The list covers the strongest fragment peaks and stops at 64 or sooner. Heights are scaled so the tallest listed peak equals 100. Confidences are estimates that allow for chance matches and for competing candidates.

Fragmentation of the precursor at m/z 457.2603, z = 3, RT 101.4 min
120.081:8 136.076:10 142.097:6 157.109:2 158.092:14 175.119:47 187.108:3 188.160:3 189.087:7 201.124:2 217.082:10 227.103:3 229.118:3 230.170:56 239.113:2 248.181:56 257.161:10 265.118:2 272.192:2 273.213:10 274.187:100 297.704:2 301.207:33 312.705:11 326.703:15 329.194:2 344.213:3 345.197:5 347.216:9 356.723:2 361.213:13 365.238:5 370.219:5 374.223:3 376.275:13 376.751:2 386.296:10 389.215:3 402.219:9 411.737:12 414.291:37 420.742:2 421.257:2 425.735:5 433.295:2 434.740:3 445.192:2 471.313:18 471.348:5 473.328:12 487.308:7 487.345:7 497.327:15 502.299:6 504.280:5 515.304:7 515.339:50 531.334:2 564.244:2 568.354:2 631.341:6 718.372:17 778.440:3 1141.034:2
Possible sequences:
* [TMT6plex]-ALTHSELDVR | almost certain
Calculated mass: 1368.7564 Da; Share of listed intensity explained: 67%; Backbone bonds with an ion: 9 of 9; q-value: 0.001; Source protein: Serine protease hepsin (HPN, P05981); Residues: 98-107; Organism: Homo sapiens; Precursor neutral mass: 1368.759 Da; Stretches of unproven order: none
Assigned peaks: y1-18 157.11; y1-17 158.09; y1 175.12; int(SE-28) 189.09; int(LD-28) 201.12; int(SE) 217.08; int(LD) 229.12; intact tag 230.17; int(TH) 239.11; y2-17 257.16; a1 273.21; y2 274.19; b1 301.21; b4(2+) 326.70; b5-18(2+) 361.21; b5(2+) 370.22; a2 386.30; y3 389.22; b2 414.29; b6-18(2+) 425.74; b6(2+) 434.74; int(SELD) 445.19; a3 487.35; b3-18 497.33; y4 502.30; b3 515.34; y5 631.34; y6 718.37

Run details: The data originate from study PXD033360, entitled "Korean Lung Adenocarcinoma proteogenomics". Species of origin: Homo sapiens. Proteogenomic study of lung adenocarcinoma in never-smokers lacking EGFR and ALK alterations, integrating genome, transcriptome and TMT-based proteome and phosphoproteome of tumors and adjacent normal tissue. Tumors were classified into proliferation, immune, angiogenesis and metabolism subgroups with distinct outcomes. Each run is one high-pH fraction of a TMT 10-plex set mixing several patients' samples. The digesting enzyme was trypsin. Spectra were recorded on Q Exactive using HCD fragmentation.